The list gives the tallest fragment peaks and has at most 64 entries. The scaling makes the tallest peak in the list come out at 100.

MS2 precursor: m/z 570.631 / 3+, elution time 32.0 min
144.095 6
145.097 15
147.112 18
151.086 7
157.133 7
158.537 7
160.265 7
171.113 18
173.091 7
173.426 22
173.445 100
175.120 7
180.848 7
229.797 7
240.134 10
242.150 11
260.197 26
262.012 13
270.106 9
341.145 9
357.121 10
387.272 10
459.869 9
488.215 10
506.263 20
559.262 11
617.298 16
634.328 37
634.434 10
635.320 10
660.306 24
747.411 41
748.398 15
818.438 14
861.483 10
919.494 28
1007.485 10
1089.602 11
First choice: VAGTEYGITAIQMDIK
Chance of being right: 99%
Elemental formula: C75H124N18O25S
Theoretical neutral mass: 1708.8706 Da
Bond coverage: 9 of 15
Protein: Polyribonucleotide nucleotidyltransferase (pnp, Q18BI4)
Protein's organism: Clostridioides difficile
Measured neutral mass: 1708.871 Da
Stretches of unproven order: V1-A2, G3-Y6, G7-I8, M13-D14
Ions assigned:
144.095 6 ?
145.097 15 int TA-CO
147.112 18 y1
151.086 7 ?
157.133 7 ?
158.537 7 ?
160.265 7 ?
171.113 18 b2
173.091 7 int TA
173.426 22 ?
173.445 100 ?
175.120 7 ?
180.848 7 ?
229.797 7 ?
240.134 10 ?
242.150 11 int IQ
260.197 26 y2
262.012 13 ?
270.106 9 ?
341.145 9 ?
357.121 10 ?
387.272 10 ?
459.869 9 ?
488.215 10 int IQMD
506.263 20 y4
559.262 11 ?
617.298 16 y5-NH3
634.328 37 y5
634.434 10 ?
635.320 10 ?
660.306 24 b7-H2O
747.411 41 y6
748.398 15 ?
818.438 14 y7
861.483 10 ?
919.494 28 y8
1007.485 10 ?
1089.602 11 y10

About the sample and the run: Organism of origin: Clostridioides difficile 630. Bait RNAs coupled to adaptor-biotin streptavidin Dynabeads M-270; lysate applied, washed, eluted with LDS sample buffer; LC-MS/MS on Orbitrap Fusion. Experimental condition: strain: 630; material: cell lysate; extract: RNA-bait pull-down eluate (streptavidin beads). Protein cleavage by trypsin. Instrument = Orbitrap Fusion; fragmentation = HCD.